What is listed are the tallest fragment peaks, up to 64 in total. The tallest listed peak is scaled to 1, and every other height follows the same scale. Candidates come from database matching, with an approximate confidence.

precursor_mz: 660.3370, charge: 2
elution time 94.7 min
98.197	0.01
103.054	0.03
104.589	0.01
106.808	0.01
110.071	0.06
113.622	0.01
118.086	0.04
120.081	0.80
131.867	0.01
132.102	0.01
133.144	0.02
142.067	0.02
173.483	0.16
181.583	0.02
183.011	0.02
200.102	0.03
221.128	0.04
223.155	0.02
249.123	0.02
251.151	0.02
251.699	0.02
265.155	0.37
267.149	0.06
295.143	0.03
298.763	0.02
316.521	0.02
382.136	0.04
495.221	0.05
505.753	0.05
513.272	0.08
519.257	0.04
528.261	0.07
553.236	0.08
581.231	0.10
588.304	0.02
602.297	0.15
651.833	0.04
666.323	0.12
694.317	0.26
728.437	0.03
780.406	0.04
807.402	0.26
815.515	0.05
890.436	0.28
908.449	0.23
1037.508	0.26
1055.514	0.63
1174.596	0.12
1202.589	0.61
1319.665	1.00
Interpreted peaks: 110.071 (H immonium); 118.086 (y1); 120.081 (F immonium); 200.102 (b2); 221.128 (int TF-28); 223.155 (int HL-28); 249.123 (int TF); 251.151 (int HL); 265.155 (y2); 267.149 (int FF-28); 295.143 (int FF); 382.136 (int DEH); 495.221 (int DEHL); 513.272 (y4); 519.257 (b9-18(2+)); 528.261 (b9(2+)); 553.236 (a5); 581.231 (b5); 666.323 (a6); 694.317 (b6); 807.402 (b7); 890.436 (b8-18); 908.449 (b8); 1037.508 (b9-18); 1055.514 (b9); 1174.596 (a10); 1202.589 (b10); 1319.665 (precursor)
Matches:
1. AQDEHLITFFV - 99%
PTMs: none
Molecular formula: C62H90N14O18
Monoisotopic mass: 1318.6558 Da
Mass error: +2.8 ppm
Intensity explained: 88%
Cleavages seen: 7 of 10
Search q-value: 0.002
Protein: U5 small nuclear ribonucleoprotein 200 kDa helicase (SNRNP200, O75643)
Species: Homo sapiens
Residues the ladder does not order: A1-Q2, D3-H5

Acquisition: Taxon: Homo sapiens. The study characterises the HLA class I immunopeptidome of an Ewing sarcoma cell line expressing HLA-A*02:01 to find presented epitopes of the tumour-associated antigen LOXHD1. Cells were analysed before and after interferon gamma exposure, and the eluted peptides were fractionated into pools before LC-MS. Sample details: run type: fraction series; strain: SK-N-MC expressing HLA-A*02:01; material: cells; health: Ewing sarcoma; treatment: untreated; extract: HLA class I peptides (bb7.2 immunoprecipitation); fraction: 1. No protease digestion was performed before the peptides were measured. Analysis was carried out on Orbitrap Fusion.